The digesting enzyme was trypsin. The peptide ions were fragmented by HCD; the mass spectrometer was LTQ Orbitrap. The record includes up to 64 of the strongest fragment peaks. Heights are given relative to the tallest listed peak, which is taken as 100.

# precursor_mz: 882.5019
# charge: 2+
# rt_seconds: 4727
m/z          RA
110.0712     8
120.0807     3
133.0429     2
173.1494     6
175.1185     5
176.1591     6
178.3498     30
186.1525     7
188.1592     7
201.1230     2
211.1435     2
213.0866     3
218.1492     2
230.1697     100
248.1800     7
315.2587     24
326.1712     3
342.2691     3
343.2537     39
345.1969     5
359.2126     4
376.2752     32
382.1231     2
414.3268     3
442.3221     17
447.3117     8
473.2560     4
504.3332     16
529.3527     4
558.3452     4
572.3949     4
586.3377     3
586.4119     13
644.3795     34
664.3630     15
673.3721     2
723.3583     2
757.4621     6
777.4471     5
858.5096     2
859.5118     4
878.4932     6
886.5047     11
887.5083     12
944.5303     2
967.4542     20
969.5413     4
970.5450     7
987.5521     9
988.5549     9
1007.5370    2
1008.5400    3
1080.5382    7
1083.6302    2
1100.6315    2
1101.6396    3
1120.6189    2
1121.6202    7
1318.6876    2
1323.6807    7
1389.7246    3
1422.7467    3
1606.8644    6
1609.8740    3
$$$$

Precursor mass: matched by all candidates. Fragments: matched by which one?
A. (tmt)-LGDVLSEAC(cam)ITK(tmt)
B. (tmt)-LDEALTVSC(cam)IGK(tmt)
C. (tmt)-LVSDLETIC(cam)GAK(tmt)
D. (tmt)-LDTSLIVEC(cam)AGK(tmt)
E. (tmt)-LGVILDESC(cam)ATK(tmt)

Option C. A count of matched b and y ions gives 2 for A, 2 for B, 16 for C, 5 for D and 2 for E.

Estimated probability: 99%
Fragment ions: 133.04 (C(cam) immonium), 230.17 (tag ion), 315.26 (a1), 343.25 (b1), 376.28 (y1), 414.33 (a2), 442.32 (b2), 447.31 (y2), 504.33 (y3), 529.35 (b3), 644.38 (b4), 664.36 (y4), 757.46 (b5), 777.45 (y5), 858.51 (a6), 878.49 (y6), 886.50 (b6), 887.51 (b6 M+1), 969.54 (b7-H2O), 987.55 (b7), 988.55 (b7 M+1), 1007.54 (y7), 1100.63 (b8), 1101.64 (b8 M+1), 1120.62 (y8)